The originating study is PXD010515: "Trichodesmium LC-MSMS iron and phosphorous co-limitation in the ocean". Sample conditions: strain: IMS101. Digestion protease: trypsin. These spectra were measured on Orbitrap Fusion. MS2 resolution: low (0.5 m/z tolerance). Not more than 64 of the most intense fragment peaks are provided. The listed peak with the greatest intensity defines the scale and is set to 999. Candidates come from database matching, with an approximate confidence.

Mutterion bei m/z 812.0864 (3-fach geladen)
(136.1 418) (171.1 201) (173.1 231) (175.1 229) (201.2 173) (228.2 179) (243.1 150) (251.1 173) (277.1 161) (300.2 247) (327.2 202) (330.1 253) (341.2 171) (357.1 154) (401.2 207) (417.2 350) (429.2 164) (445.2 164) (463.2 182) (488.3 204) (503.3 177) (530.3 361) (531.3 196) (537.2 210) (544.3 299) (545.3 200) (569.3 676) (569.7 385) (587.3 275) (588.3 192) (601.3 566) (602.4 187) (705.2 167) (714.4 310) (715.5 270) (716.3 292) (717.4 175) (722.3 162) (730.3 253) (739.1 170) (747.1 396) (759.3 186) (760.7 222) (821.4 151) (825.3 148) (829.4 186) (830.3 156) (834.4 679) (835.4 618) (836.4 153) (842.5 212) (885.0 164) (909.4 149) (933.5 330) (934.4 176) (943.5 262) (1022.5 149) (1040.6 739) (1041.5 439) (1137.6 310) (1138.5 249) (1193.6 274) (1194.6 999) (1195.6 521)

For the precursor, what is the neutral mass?
First m/z − 1.00728, then × 3: 2433.237 Da.

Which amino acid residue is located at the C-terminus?
Arginine [R].

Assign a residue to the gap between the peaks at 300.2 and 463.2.
The distance between the peaks is 163.0, which fits the residue mass of tyrosine (Y), 163.1.

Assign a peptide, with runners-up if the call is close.
EGIYIQMNYQGPPTQIAILER, 0.99

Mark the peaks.
175.1: y(1), 417.2: y(3), 530.3: y(4), 601.3: y(5), 714.4: y(6), 842.5: y(7), 943.5: y(8), 1040.6: y(9), 1137.6: y(10), 569.3: y(10)^2+, 1194.6: y(11), 300.2: b(3), 463.2: b(4), 445.2: b(4)-H2O, 136.1: imm Y, 602.4: y(5) iso1, 1041.5: y(9) iso1, 1138.5: y(10) iso1, 1195.6: y(11) iso1